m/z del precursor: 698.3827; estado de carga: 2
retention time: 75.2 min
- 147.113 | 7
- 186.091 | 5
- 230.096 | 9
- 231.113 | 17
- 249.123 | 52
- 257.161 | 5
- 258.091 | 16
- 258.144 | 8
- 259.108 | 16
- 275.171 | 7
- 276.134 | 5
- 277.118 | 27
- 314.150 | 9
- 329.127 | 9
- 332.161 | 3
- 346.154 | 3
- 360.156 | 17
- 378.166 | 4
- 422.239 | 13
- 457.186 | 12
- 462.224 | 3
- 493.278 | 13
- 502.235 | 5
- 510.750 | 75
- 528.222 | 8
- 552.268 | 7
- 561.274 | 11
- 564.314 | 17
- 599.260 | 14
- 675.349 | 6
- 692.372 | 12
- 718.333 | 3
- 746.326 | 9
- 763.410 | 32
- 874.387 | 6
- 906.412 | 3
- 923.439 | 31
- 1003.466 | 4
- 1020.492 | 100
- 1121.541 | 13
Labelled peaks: no ion series assigned
Call: AIASAAEGGSVPPIR
Conf.: tentative, 60%
Alternative assignments: something else, tentative, 40%
Measured neutral mass: 1394.751 Da
Probably co-isolated: EFTPC(cam)AQAAFQK (2+), giving y1 (147.113) | y2 (275.171) | b2 (277.118) | b3 (378.166) | y3 (422.239) | y4 (493.278) | y5 (564.314) | y6 (692.372) | y7 (763.410) | y8 (923.439) | y9 (1020.492) | y10 (1121.541)

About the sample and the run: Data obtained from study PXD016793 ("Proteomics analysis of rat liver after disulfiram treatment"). Sampled organism(s): Rattus norvegicus. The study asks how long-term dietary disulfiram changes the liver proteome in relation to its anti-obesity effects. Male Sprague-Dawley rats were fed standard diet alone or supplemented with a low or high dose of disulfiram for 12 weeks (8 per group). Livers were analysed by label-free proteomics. The sample: strain: Sprague-Dawley; material: liver; treatment: disulfiram; dose: 100 mg/kg body weight; medium: standard diet; time: 12 weeks. Digestion was done with trypsin. Instrument: Q Exactive, HCD.